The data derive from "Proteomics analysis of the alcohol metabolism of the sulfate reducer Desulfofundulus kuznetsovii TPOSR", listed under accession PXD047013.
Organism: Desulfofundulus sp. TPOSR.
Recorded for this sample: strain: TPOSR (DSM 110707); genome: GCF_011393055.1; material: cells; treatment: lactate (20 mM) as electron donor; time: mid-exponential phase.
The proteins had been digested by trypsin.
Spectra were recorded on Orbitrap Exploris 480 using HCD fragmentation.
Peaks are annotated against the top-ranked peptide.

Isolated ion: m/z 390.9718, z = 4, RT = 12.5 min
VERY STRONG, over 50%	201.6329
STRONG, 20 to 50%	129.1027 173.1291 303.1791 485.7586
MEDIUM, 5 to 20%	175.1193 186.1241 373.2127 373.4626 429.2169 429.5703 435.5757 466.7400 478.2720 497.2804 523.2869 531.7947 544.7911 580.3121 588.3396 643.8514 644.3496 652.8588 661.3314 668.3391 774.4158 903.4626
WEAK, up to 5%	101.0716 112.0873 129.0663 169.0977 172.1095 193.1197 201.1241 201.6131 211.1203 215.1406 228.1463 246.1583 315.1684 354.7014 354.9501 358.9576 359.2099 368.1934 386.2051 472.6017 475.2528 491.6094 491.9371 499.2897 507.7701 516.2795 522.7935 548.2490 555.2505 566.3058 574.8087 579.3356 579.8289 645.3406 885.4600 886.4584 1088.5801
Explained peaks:
ion	m/z
y1 +R	175.1193
y3(2+) +AR	201.6329
y7(2+)	475.2528
y8(2+) +I	531.7947
y9(2+) +I	588.3396
y10(2+) +E	652.8588
y10(3+)	435.5757
y11(3+) +K	478.2720
y11(4+)	358.9576
y12(3+) +G	497.2804
y12(4+)	373.2127
b2 +AG	129.0663
b4 +KE	386.2051
b5 +I	499.2897
b9(2+)	522.7935
b10(2+) +D	580.3121
y3-NH3(2+)	193.1197
y7-NH3(2+)	466.7400
y8-NH3(2+)	523.2869
y9-H2O(2+)	579.3356
y9-NH3(2+)	579.8289
y10-H2O(2+)	643.8514
y10-NH3(2+)	644.3496
b4-H2O	368.1934
a2	101.0716
internal GK	186.1241
internal AR	228.1463
internal GKE	315.1684
internal FRED	548.2490
immonium R-NH3	112.0873
y11(4+)+i	359.2099
y12(4+)+i	373.4626
Proposed peptides:
#1 AGKEIIFREDARR 99%
Formula: C67H113N23O20; Theoretical neutral mass: 1559.8532 Da; Error: +3.1 ppm; Share of listed intensity explained: 56%; Cleavages seen: 9 of 12